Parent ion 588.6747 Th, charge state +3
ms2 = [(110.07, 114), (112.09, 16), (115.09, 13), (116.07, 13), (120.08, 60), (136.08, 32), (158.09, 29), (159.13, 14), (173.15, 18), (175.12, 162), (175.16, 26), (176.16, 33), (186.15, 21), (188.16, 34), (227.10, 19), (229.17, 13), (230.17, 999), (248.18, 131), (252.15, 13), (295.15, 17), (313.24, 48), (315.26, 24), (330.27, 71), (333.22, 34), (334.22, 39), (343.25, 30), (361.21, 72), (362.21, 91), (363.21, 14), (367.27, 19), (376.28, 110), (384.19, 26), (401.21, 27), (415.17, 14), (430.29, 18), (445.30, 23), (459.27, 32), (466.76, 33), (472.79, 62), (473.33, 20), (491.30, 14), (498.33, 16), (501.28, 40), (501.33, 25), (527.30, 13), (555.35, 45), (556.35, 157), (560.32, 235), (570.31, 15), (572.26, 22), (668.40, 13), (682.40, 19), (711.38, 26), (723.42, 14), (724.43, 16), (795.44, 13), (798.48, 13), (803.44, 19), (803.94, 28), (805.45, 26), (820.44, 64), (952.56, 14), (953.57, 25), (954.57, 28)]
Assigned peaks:
112.09 → imm(R-NH3)
120.08 → imm(F)
158.09 → y1-NH3
175.12 → y1
230.17 → cleaved tag
315.26 → a1
343.25 → b1
384.19 → y3-NH3
401.21 → y3
430.29 → b2
472.79 → y6++
473.33 → a3
501.33 → b3
682.40 → b9++
711.38 → y11++
820.44 → b6
First choice: (tmt)-LSAFGDVSK(tmt)PER
Posterior probability: 99%
Elemental formula: C73[13C]8H132N18[15N]2O23; Mass error: +2.2 ppm; Protein: Endoplasmic reticulum resident protein 44 (ERP44, Q9BS26); Protein's organism: Homo sapiens; Cleavage: one end was not made by the enzyme; Order not shown by the fragments: F4-D6, V7-K9, P10-E11

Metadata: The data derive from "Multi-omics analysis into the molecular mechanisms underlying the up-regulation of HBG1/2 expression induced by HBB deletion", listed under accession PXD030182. Sample origin: Homo sapiens. The study asks how homozygous knockout of HBB in the human erythroid progenitor cell line HUDEP2 leads to up-regulation of HBG1/2 (fetal globin). Wild-type and HBB-knockout cells (three biological replicates each) were compared by ATAC-seq, RNA-seq, TMT-labelled proteomics and TiO2-enriched phosphoproteomics. FASP trypsin digestion, 6-plex TMT labelling, HPLC peptide fractionation, TiO2 phosphopeptide enrichment; nano-LC (EASY-nLC 1000) C18 gradient with formic acid/acetonitrile, Orbitrap Exploris 480, DDA top-15 HCD. Experimental condition: strain: HUDEP2; material: cells; mixed conditions: wild type and HBB knockout. Enzymatic digestion was performed using trypsin. The spectra were recorded with HCD fragmentation.